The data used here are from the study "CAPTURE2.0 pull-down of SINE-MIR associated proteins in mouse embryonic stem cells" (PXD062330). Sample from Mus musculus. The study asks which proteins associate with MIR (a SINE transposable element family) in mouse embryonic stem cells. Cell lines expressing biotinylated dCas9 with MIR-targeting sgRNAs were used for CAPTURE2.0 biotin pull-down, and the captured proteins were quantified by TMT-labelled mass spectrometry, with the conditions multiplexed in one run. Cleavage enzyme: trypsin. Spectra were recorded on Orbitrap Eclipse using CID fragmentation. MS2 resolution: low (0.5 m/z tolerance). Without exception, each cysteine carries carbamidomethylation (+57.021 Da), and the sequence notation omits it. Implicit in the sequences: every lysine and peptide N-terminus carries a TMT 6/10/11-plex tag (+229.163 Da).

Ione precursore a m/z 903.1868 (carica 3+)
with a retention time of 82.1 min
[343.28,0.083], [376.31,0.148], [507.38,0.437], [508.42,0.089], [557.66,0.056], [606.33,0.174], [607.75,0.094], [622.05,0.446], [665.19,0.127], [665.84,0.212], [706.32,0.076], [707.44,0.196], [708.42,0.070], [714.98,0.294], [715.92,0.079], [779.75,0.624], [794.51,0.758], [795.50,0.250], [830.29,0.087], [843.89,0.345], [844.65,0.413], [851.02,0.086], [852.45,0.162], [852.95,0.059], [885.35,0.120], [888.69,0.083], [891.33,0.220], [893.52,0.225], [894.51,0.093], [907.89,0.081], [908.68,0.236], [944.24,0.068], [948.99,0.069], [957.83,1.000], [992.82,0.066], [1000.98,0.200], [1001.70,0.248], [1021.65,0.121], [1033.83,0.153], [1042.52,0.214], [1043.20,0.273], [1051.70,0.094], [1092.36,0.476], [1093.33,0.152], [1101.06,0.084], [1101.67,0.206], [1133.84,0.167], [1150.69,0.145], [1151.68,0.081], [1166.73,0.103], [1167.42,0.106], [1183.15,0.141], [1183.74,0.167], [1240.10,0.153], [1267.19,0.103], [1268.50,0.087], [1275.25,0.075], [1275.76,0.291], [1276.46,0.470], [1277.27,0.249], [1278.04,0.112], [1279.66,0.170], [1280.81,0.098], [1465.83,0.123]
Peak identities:
ion	m/z
b1	343.28
y1	376.31
y2	507.38
y2 13C	508.42
b6++	557.66
y3	606.33
b7++	622.05
y4	707.44
y4 13C	708.42
b9++	714.98
b10++	779.75
y5	794.51
y5 13C	795.50
b11++	843.89
y6	893.52
y6 13C	894.51
b12++	907.89
b13++	957.83
b14++	1000.98
y7	1021.65
b15++	1051.70
b16-H2O++	1092.36
b16++	1101.06
y16++	1133.84
y8	1150.69
y8 13C	1151.68
b17++	1166.73
y17++	1183.15
y9	1279.66
y9 13C	1280.81
y11	1465.83
Possible peptides:
  IVSNKLESVEEQVSTVMK, probability 0.99
Modified residues: only the fixed ones
Formula: C110[13C]12H210N25[15N]3O37S
Share of listed intensity explained: 58%
Backbone bonds with an ion: 13 of 17
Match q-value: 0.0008
Species: Mus musculus
Measured neutral mass: 2706.539 Da
Stretches of unproven order: S3-L6, S8-V9